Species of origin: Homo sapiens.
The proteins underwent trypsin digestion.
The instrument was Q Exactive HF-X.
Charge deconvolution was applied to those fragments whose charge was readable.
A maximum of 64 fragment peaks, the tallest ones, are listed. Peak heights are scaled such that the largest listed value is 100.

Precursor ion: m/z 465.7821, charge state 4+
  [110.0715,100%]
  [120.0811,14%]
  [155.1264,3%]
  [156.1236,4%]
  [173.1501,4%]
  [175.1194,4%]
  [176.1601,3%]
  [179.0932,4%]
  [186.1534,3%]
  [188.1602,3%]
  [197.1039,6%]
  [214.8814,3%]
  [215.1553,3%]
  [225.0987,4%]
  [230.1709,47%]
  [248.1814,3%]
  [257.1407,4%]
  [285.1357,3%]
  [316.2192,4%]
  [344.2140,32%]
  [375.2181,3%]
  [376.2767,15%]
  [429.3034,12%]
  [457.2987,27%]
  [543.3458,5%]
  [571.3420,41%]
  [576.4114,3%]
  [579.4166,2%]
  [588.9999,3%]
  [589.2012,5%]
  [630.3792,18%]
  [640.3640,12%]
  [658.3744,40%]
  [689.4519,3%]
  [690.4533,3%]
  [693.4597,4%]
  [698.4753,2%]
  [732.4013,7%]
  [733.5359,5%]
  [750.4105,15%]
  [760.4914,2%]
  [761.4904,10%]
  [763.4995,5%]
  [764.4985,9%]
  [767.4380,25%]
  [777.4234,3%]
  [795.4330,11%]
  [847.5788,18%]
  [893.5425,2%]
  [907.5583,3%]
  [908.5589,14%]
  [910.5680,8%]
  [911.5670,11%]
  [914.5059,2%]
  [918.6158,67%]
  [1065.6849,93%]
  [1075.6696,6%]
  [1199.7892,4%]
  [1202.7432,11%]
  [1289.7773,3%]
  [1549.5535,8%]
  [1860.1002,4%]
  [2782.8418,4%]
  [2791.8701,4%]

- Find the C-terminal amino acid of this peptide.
  Lysine, K.

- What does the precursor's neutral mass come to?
  Result 1859.099 Da; calc: (m/z − 1.00728) × 4.

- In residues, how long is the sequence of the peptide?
  Residue count: 10.

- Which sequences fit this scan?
  (tmt)-NINSHFANK(tmt)K(tmt)
Confidence: near certain
Competing matches: none

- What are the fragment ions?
  Imm-H 110.0715, Imm-F 120.0811, internal SH-CO 197.1039, internal SH 225.0987, tag ion 230.1709, internal HF-CO 257.1407, internal HF 285.1357, a1 316.2192, b1 344.2140, y1 376.2767, a2 429.3034, b2 457.2987, a3 543.3458, b3 571.3420, a4 630.3792, b4-H2O 640.3640, b4 658.3744, y2 733.5359, a5 767.4380, b5-H2O 777.4234, b5 795.4330, y3 847.5788, y4 918.6158, y5 1065.6849, y6 1202.7432, y7 1289.7773, parent 1860.1002

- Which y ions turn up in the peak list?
  y1, y2, y3, y4, y5, y6 and y7.

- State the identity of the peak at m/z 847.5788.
  At m/z 847.5788: y3, corresponding to the last 3 residues (NKK), charge 1+.

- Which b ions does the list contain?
  b1, b2, b3, b4 and b5.